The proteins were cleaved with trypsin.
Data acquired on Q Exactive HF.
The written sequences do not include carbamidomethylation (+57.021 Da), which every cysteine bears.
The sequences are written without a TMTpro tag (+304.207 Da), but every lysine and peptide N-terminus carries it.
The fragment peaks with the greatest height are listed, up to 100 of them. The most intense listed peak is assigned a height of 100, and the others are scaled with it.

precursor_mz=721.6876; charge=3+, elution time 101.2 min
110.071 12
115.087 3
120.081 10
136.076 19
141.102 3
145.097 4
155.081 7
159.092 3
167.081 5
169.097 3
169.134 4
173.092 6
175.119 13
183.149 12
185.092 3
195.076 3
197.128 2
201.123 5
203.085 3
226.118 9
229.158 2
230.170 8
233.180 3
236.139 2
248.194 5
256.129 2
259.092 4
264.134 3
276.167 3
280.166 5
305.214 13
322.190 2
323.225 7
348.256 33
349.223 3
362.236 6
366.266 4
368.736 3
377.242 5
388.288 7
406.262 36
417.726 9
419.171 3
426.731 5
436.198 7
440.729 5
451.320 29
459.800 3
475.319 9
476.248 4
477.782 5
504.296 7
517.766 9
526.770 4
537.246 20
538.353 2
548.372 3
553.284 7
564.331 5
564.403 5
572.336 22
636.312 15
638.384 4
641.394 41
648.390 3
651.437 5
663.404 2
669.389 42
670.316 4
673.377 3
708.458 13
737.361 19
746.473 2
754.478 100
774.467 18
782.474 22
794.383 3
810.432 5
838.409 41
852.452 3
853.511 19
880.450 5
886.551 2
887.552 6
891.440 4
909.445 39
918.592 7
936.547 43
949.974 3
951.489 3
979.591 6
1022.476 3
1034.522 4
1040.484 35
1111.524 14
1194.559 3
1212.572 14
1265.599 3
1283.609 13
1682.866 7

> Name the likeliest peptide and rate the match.
TPS[Phospho]PIATAMATTVTCTR [firm]

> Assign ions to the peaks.
145.097,internal AT-CO
155.081,internal AT-H2O
173.092,internal AT
175.119,y1
201.123,internal TV
203.085,internal AM
276.167,y2
305.214,intact tag
406.262,b1
419.171,y3-NH3
436.198,y3
475.319,a2
537.246,y4
572.336,b3-H3PO4
636.312,y5
669.389,b4-H3PO4
670.316,b3
737.361,y6
782.474,b5-H3PO4
838.409,y7
852.452,a5
853.511,b6-H3PO4
880.450,b5
891.440,y8-H2O
909.445,y8
951.489,b6
1022.476,y9-H2O
1034.522,b7-H2O
1040.484,y9
1111.524,y10
1194.559,y11-H2O
1212.572,y11
1265.599,y12-H2O
1283.609,y12